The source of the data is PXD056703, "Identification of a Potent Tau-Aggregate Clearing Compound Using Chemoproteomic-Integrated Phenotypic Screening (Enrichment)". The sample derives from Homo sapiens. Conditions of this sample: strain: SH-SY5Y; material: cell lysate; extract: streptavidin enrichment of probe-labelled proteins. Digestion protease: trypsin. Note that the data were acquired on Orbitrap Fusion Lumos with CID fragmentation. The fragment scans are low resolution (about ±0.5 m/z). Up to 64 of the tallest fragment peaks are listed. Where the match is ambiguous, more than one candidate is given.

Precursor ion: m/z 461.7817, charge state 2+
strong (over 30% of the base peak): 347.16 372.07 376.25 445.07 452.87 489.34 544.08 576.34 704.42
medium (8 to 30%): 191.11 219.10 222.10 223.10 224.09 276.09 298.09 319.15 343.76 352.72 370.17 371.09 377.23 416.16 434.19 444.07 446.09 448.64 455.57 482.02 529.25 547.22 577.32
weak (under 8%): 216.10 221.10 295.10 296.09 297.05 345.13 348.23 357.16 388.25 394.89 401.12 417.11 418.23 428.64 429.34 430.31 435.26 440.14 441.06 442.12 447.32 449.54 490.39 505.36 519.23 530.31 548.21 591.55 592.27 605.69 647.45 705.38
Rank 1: FAGASIK[TMT6plex], secure, 99%
Mods: a TMT 6/10/11-plex tag on K7
Molecular formula: C40[13C]4H72N9[15N]O11
Precursor mass error: +0.2 ppm
Matched intensity: 54%
Bond coverage: 6 of 6
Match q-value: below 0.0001
Observed mass: 921.549 Da
Residues whose order the peaks leave open: none
Assignments: 191.11 (a2+) | 219.10 (b2+) | 276.09 (b3+) | 319.15 (a4+) | 347.16 (b4+) | 352.72 (y5++) | 376.25 (y1+) | 377.23 (y1+ isotope) | 388.25 (y6++) | 416.16 (b5-H2O+) | 417.11 (b5-H2O+ isotope) | 434.19 (b5+) | 435.26 (b5+ isotope) | 452.87 (precursor-H2O++) | 489.34 (y2+) | 490.39 (y2+ isotope) | 519.23 (a6+) | 529.25 (b6-H2O+) | 530.31 (b6-H2O+ isotope) | 547.22 (b6+) | 548.21 (b6+ isotope) | 576.34 (y3+) | 577.32 (y3+ isotope) | 647.45 (y4+) | 704.42 (y5+) | 705.38 (y5+ isotope)